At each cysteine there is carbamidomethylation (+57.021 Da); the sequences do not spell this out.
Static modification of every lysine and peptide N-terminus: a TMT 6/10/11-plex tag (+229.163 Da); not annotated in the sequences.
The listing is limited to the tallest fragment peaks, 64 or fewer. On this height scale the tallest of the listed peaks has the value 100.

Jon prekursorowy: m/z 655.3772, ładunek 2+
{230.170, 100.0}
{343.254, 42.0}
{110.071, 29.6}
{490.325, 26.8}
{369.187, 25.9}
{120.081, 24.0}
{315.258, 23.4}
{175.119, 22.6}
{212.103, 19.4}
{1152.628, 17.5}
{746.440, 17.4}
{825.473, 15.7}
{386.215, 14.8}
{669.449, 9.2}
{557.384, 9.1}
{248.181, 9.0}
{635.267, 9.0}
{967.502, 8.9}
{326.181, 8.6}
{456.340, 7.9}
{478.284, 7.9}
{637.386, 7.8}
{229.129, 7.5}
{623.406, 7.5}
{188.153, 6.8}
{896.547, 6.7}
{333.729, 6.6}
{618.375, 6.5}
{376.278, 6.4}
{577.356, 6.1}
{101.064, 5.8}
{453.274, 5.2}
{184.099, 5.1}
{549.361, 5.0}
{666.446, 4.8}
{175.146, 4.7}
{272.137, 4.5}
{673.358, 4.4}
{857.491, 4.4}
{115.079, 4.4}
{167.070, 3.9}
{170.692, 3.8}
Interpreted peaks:
mz,ion
120.081,F immonium
175.119,y1
212.103,int. PGG
230.170,whole tag
272.137,y3-NH3
315.258,a1
343.254,b1
369.187,y4-NH3
386.215,y4
490.325,b2
637.386,b3
673.358,y7
825.473,b5
967.502,y9
Leading candidate: LFFTSVPGGR
Assignment confidence: 0.99
Other candidates: none close
Calculated monoisotopic mass: 1308.7393 Da
Mass error: +0.4 ppm
Backbone bonds with an ion: 6 of 9
Protein match: Protein CUSTOS (CUSTOS, Q96C57)
Order not fixed by the main ion series: T4-S5, P7-G9

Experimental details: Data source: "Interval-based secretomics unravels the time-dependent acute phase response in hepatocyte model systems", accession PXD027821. The sample was sourced from Homo sapiens. The sample: material: secretome (cell culture supernatant). Enzyme used for proteolysis: trypsin. Instrument = Q Exactive.